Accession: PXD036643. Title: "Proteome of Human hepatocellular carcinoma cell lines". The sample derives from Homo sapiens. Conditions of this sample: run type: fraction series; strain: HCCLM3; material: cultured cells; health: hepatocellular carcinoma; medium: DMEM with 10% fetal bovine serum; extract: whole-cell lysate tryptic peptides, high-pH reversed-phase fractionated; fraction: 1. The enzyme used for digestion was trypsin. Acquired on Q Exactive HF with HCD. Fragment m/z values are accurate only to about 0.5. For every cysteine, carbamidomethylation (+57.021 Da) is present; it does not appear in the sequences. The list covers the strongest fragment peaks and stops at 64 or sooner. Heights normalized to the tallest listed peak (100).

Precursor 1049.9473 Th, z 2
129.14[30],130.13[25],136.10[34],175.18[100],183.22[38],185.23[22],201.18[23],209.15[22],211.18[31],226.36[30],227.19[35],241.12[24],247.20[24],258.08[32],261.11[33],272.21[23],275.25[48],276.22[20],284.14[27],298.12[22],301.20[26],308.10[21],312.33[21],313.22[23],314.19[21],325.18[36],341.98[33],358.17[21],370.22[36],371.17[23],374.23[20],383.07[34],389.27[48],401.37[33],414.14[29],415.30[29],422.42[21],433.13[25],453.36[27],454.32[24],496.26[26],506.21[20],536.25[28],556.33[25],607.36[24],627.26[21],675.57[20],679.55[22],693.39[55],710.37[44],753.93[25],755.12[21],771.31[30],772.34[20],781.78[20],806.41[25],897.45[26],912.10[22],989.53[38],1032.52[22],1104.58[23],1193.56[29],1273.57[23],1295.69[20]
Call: PSQMEHAMETM(ox)MFTFHK 0.30; else PSQMEHAM(ox)ETMMFTFHK 0.30; else PSQMEHAMETMM(ox)FTFHK 0.25
Too few site-determining ions to place the modification firmly.
Protein match: Protein S100-A10 (S100A10, P60903)
Protein positions: 2-18
Taxon: Homo sapiens
Neutral mass: 2097.880 Da
Ions assigned (first sequence): 129.14 y1-H2O, 185.23 b2, 284.14 y2, 313.22 b3, 414.14 y3-NH3, 556.33 b5-NH3, 679.55 y5, 693.39 b6-NH3, 710.37 b6